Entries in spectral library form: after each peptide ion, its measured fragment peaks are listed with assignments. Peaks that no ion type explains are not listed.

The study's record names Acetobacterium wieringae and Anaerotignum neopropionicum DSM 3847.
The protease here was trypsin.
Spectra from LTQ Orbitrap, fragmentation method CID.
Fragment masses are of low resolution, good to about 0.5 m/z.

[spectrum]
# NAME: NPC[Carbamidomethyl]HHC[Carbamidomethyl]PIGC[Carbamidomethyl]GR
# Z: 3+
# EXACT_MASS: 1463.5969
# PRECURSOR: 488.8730
330.45 [33] y(6)(2+)
354.20 [11] b(3)-H2O
372.09 [13] b(3)
403.75 [66] b(6)(2+)
410.13 [24] y(7)(2+)
449.22 [71] y(4)
508.55 [26] b(8)(2+)
547.13 [100] y(9)(2+)
562.32 [12] y(5)
627.33 [15] y(10)(2+)
628.18 [19] b(5)-H2O
646.26 [17] b(5)
659.31 [65] y(6)
675.81 [21] y(11)(2+)
806.37 [12] b(6)
819.48 [11] y(7)
Certainty: very strong

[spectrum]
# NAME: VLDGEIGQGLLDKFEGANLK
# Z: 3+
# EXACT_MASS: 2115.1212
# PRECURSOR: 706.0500
502.35 [1] y(5)
627.37 [2] b(6)
745.67 [17] y(14)(2+)
778.42 [2] y(7)
802.19 [15] y(15)(2+)
866.68 [2] y(16)(2+)
895.14 [15] y(17)(2+)
943.77 [5] y(18)-H2O(2+)
952.74 [100] y(18)(2+)
1009.07 [4] y(19)(2+)
Certainty: very strong

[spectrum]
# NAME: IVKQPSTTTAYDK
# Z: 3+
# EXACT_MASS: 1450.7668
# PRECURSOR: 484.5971
496.21 [5] y(4)
611.48 [14] y(11)-H2O(2+)
620.38 [100] y(11)(2+)
669.79 [14] y(12)(2+)
698.40 [7] y(6)
799.34 [9] y(7)
983.56 [4] y(9)
1111.53 [2] y(10)
Certainty: very strong

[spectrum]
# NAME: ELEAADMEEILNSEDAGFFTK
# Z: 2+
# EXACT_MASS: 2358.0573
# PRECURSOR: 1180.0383
395.38 [7] y(3)
599.39 [10] y(5)
670.29 [13] y(6)
760.52 [9] b(7)
785.37 [16] y(7)
871.18 [7] b(8)-H2O
889.32 [10] b(8)
914.34 [11] y(8)
983.30 [5] y(9)-H2O
1000.24 [9] b(9)-H2O
1001.52 [34] y(9)
1002.49 [17] y(9) 13C
1018.33 [23] b(9)
1097.44 [8] y(10)-H2O
1098.42 [25] y(10)-NH3
1115.50 [100] y(10)
1116.42 [11] y(10) 13C
1131.40 [49] b(10)
1132.36 [9] b(10) 13C
1211.60 [10] y(11)-NH3
1228.42 [65] y(11)
1244.47 [64] b(11)
1245.44 [8] b(11) 13C
1341.68 [20] y(12)
1342.70 [8] y(12) 13C
1358.42 [16] b(12)
1359.48 [9] b(12) 13C
1470.38 [15] y(13)
1471.35 [9] y(13) 13C
1599.91 [11] y(14)
1689.78 [12] b(15)
1730.83 [9] y(15)
1742.51 [6] b(16)-H2O
1743.75 [8] b(16)-NH3
1760.43 [18] b(16)
1799.65 [6] b(17)-H2O
1845.50 [12] y(16)
1946.77 [8] b(18)-H2O
1964.53 [30] b(18)
1965.46 [12] b(18) 13C
Certainty: very strong

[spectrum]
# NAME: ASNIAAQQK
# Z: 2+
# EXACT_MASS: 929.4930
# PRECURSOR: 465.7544
147.04 [5] y(1)
258.13 [5] y(2)-NH3
275.13 [24] y(2)
358.26 [29] a(4)
385.98 [51] b(4)
403.25 [10] y(3)
474.36 [21] y(4)
511.28 [11] b(6)-NH3
545.35 [100] y(5)
639.29 [6] b(7)-NH3
658.41 [7] y(6)
772.41 [12] y(7)
Certainty: very strong